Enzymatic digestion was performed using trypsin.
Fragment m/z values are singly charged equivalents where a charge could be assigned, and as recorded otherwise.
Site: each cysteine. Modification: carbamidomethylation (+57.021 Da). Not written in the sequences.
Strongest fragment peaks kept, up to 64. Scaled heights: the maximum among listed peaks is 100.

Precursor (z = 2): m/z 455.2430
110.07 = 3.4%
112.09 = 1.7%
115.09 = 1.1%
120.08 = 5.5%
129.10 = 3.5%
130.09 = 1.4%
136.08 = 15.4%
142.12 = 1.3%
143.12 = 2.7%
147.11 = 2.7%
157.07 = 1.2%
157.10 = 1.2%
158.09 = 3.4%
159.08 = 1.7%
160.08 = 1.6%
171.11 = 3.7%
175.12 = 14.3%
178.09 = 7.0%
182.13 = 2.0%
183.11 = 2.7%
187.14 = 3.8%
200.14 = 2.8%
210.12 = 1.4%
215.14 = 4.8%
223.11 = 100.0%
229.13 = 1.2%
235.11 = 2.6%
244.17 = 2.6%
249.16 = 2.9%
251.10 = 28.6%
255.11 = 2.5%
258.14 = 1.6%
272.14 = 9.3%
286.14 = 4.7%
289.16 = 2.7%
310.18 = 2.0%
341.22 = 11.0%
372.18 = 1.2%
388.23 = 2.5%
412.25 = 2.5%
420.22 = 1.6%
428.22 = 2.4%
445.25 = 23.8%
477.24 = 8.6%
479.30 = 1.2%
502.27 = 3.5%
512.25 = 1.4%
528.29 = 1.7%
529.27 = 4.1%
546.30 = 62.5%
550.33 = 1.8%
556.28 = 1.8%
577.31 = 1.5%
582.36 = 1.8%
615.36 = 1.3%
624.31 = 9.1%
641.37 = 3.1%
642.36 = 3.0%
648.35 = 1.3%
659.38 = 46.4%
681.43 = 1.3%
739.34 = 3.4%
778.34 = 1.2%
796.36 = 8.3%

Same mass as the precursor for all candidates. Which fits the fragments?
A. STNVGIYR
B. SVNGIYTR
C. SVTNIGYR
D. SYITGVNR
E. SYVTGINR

(D)
b and y ions that find a matching peak: 1 for A, 1 for B, 1 for C, 7 for D and 4 for E.

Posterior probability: 0.99
Fragment matches:
immonium R-NH3	112.09
int. GV-CO	129.10
immonium Y	136.08
int. GV	157.10
y1-NH3	158.09
int. TG	159.08
y1	175.12
int. IT-CO	187.14
int. IT	215.14
a2	223.11
b2	251.10
int. TGV	258.14
y2-NH3	272.14
y2	289.16
y3	388.23
y4-NH3	428.22
y4	445.25
y5-H2O	528.29
y5-NH3	529.27
y5	546.30
y6-H2O	641.37
y6-NH3	642.36
y6	659.38